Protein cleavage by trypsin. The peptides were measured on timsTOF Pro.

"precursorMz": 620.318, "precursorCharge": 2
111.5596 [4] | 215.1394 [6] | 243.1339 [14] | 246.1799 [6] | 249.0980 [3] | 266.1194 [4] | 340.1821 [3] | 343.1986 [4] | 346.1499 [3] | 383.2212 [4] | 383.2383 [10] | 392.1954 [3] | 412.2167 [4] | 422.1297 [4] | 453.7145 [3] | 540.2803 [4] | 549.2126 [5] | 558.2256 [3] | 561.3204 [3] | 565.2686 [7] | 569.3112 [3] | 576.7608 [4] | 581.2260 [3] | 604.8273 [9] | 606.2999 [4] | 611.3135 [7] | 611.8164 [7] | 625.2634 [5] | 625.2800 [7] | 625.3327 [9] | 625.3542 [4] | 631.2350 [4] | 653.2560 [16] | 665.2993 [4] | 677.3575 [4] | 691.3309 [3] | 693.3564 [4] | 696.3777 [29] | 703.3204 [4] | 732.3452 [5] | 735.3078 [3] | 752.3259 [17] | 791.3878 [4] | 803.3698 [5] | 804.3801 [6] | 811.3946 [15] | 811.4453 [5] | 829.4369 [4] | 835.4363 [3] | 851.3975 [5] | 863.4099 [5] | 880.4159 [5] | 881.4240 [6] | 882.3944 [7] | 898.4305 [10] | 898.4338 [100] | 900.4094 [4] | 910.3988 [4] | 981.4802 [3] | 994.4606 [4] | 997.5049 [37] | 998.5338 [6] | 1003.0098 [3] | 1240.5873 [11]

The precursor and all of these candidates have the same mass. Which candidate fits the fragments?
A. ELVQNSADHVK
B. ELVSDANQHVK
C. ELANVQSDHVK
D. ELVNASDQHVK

Option: B; peptide: ELVSDANQHVK. Matched b and y ions per candidate: 7 for A, 9 for B, 5 for C and 6 for D.

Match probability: 99%
Fragment assignments:
ion	m/z
a2	215.14
b2	243.13
y2	246.18
y6-NH3++	340.18
y3	383.24
precursor-H2O++	611.31
precursor-NH3++	611.82
y5	625.33
y6	696.38
y7	811.39
y8-H2O	880.42
y8-NH3	881.42
y8	898.43
b9	994.46
y9	997.50